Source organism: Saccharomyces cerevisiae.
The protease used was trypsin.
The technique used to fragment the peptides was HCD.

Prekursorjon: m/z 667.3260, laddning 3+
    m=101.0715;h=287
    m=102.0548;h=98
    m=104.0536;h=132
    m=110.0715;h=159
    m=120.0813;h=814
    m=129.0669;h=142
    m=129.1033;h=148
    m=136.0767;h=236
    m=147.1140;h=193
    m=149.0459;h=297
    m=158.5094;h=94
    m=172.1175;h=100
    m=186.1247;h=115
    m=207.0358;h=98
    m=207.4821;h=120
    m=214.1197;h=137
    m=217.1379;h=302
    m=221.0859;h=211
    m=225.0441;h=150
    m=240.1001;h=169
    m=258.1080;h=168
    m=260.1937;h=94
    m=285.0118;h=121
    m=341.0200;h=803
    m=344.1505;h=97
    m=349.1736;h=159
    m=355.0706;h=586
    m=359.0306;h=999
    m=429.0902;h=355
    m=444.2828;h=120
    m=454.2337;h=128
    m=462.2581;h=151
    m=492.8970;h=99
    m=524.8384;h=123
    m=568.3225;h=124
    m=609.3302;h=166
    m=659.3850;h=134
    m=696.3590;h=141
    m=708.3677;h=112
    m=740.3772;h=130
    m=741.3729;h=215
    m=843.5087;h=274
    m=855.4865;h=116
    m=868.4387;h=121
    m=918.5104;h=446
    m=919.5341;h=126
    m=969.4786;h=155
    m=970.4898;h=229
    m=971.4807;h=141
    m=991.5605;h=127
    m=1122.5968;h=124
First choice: MIEQASEQITQMFLSDK isolated at M+1 (confidence 0.90)
Theoretical neutral mass: 1997.9438 Da; Bond coverage: 7 of 16; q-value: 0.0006; Protein's organism: Saccharomyces cerevisiae; Observed mass: 1998.956 Da (M+1 peak); Residues the ladder does not order: M1-I9, S15-D16
Fragment ions: 147.1140 y1, 349.1736 y3, 462.2581 y4, 609.3302 y5, 740.3772 y6, 868.4387 y7, 969.4786 y8, 129.1033 y1-H2O, 217.1379 a2, 101.0715 imm Q, 102.0548 imm E, 104.0536 imm M, 120.0813 imm F, 970.4898 y8 13C